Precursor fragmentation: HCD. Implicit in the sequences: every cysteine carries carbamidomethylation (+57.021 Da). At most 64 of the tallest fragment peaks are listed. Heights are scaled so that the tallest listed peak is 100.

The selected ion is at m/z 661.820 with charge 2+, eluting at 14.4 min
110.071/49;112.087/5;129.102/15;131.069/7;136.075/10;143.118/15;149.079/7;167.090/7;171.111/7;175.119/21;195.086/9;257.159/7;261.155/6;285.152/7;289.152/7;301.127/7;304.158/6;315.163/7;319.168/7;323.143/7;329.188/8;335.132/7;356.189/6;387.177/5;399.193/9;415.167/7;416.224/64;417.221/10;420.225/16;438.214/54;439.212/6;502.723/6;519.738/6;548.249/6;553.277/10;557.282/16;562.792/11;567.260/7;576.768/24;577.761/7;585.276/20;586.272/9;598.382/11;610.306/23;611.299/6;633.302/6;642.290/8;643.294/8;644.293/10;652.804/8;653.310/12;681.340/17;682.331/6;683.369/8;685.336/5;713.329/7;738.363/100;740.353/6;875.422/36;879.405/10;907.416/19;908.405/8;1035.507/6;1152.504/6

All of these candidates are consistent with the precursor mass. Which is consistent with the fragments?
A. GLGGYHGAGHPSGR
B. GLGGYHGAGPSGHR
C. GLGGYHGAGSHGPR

Chosen: A (GLGGYHGAGHPSGR).

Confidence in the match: 99%
Peak identities: 738.363 = y8, 416.224 = y4, 438.214 = y9^2, 110.071 = imm. H, 875.422 = y9, 576.768 = y12^2, 610.306 = y6, 175.119 = y1, 585.276 = b6, 907.416 = b10, 681.340 = y7, 557.282 = a6, 143.118 = a2, 653.310 = precursor-NH3^2, 136.075 = imm. Y, 553.277 = y5, 399.193 = y4-NH3, 195.086 = internal HG, 642.290 = b7, 652.804 = precursor-H2O^2, 285.152 = b4, 167.090 = internal HG-CO, 323.143 = internal HGAG, 567.260 = b6-H2O, 171.111 = b2, 319.168 = y3, 713.329 = b8, 301.127 = internal YH, 257.159 = a4, 548.249 = y11^2, 519.738 = y10^2, 633.302 = y13^2, 112.087 = imm. R-NH3, 685.336 = a8